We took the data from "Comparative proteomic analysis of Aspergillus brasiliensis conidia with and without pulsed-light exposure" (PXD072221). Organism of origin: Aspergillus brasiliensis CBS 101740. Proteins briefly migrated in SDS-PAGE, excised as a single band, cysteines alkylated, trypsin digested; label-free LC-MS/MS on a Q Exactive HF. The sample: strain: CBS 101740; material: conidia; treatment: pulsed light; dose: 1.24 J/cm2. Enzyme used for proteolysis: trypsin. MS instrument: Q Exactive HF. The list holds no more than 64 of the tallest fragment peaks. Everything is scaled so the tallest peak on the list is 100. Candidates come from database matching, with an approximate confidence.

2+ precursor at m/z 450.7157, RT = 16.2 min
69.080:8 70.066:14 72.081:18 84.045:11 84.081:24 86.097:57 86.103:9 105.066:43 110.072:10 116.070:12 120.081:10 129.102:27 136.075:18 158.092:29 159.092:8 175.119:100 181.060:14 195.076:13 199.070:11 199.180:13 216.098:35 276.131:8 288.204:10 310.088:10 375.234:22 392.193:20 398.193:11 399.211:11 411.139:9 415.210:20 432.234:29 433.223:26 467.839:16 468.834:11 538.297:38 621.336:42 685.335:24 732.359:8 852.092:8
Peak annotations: 84.045 imm Q-NH3; 86.097 imm L/I; 136.075 imm Y; 158.092 y1-NH3; 175.119 y1; 199.070 b2-NH3; 216.098 b2; 288.204 y2; 375.234 y3; 398.193 y6-H2O^2+; 538.297 y4; 621.336 y5-CH4SO; 685.335 y5
Sequences that fit:
1) SQM(+15.99)YSLR (99%)
PTMs: oxidation on M3; Chemical formula: C37H61N11O13S; Calculated mass: 899.4171 Da; Precursor mass error: -0.3 ppm; Explained intensity: 50%; Bonds covered: 5 of 6; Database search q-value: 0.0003; Protein's organism: Aspergillus brasiliensis; Observed mass: 899.417 Da